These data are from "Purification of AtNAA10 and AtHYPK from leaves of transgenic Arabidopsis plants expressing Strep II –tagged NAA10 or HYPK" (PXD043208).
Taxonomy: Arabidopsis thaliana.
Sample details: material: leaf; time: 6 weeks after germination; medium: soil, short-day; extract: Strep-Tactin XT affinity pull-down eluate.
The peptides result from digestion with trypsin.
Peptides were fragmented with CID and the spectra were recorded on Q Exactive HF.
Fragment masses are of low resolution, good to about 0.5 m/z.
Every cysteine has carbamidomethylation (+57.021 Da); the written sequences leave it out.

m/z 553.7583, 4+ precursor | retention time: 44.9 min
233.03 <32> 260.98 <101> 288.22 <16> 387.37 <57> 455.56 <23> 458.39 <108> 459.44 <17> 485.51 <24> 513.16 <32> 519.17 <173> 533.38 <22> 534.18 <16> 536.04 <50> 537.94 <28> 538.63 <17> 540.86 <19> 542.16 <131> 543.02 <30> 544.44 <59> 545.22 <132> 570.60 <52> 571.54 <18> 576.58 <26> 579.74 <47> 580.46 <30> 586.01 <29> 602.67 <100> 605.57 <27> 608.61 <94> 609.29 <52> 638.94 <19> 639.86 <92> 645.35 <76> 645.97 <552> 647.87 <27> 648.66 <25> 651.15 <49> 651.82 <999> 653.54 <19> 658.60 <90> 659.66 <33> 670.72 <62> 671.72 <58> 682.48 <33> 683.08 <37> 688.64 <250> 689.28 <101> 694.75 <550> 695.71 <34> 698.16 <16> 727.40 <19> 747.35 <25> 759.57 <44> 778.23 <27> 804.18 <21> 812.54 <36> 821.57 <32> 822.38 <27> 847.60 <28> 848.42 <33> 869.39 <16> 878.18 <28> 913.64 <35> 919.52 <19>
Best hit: MEEESNECHGHITSLAVLR
Confidence: very strong, 99%
Competing matches: none
PTMs: only the fixed ones; Observed mass: 2211.004 Da; Order not fixed by the main ion series: N6-E7, C8-I12, S14-L15, V17-R19
Identified fragments:
m/z 260.98: b2
m/z 387.37: y3
m/z 458.39: y4
m/z 459.44: y4 isotope
m/z 519.17: b4
m/z 602.67: y11++ or b10++
m/z 608.61: y16+++
m/z 658.60: y6
m/z 659.66: y6 isotope
m/z 682.48: y12++
m/z 688.64: y18-H2O+++
m/z 694.75: y18+++
m/z 759.57: y7
m/z 804.18: y14++
m/z 847.60: y15++
m/z 878.18: b15++
m/z 913.64: b16++